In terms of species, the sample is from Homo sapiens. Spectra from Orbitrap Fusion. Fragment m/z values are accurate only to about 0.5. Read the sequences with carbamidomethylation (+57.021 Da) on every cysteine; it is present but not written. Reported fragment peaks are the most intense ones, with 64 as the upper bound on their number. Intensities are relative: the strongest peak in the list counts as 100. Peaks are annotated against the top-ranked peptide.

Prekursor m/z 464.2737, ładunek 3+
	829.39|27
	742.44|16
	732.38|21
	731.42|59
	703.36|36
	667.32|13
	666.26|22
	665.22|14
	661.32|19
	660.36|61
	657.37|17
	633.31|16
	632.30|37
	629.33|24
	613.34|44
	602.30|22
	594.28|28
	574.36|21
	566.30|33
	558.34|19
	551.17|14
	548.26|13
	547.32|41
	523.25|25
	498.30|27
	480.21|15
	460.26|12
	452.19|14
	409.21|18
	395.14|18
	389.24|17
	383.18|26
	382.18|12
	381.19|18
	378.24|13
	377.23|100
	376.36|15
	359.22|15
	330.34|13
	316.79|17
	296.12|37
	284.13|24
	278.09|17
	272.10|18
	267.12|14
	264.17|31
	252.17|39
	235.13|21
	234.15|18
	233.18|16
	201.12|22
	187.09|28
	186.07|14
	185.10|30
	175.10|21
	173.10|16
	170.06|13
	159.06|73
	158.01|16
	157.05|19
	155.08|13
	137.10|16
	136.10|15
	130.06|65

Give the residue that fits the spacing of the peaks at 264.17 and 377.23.
Gap of 113.06 observed, consistent with residue mass 113.08 for leucine or isoleucine (L/I).

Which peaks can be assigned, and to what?
155.08 is y1 +K[+8.0142], 252.17 is y2 +P, 389.24 is y3 +H, 460.26 is y4 +A, 547.32 is y5 +S, 613.34 is y11(2+), 264.17 is b2 +R[+10.0083]P, 377.23 is b3 +L, 137.10 is y1-18, 234.15 is y2-18, 235.13 is y2-17, 359.22 is b3-18, 660.36 is y6 or b5, 731.42 is y7 or b6, 159.06 is immonium W, 378.24 is b3 13C, 548.26 is y5 13C

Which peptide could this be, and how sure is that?
R[+10.0083]PLPWALSAHPK[+8.0142], probability 99%